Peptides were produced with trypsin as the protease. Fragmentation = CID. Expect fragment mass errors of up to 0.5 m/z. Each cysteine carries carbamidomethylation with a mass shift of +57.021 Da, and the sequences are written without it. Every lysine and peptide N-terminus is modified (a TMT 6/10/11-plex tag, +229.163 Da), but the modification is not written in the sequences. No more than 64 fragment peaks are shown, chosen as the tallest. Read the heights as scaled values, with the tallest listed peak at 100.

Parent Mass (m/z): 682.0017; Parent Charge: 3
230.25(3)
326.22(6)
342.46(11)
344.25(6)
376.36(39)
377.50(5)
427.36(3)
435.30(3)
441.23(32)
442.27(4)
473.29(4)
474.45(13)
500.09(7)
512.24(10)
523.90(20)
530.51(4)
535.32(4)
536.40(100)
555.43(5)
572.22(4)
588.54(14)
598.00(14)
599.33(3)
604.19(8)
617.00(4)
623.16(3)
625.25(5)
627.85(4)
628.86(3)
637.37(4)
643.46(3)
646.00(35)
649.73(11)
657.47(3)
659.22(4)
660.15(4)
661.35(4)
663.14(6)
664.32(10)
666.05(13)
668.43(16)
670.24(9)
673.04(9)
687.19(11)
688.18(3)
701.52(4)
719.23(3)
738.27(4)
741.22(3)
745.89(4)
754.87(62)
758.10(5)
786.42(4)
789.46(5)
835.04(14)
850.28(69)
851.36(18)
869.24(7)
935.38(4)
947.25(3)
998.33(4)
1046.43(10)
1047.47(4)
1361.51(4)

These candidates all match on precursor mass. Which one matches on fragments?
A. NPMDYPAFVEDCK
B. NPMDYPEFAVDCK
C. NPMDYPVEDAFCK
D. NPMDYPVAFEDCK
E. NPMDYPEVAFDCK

C, that is, NPMDYPVEDAFCK. Count of matched b and y ions: 11 for A, 11 for B, 17 for C, 14 for D and 13 for E.

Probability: 99%
Annotation: 376.36 -> y1, 536.40 -> y2, 342.46 -> y3(2+), 869.24 -> y5, 435.30 -> y5(2+), 998.33 -> y6, 598.00 -> y8(2+), 344.25 -> b1, 441.23 -> b2, 572.22 -> b3, 687.19 -> b4, 850.28 -> b5, 947.25 -> b6, 474.45 -> b6(2+), 1046.43 -> b7, 523.90 -> b7(2+), 588.54 -> b8(2+), 646.00 -> b9(2+), 1361.51 -> b10, 754.87 -> b11(2+), 835.04 -> b12(2+), 745.89 -> b11-H2O(2+), 670.24 -> b4-NH3 or y9-H2O(2+), 377.50 -> y1+i, 442.27 -> b2+i, 688.18 -> b4+i, 851.36 -> b5+i, 1047.47 -> b7+i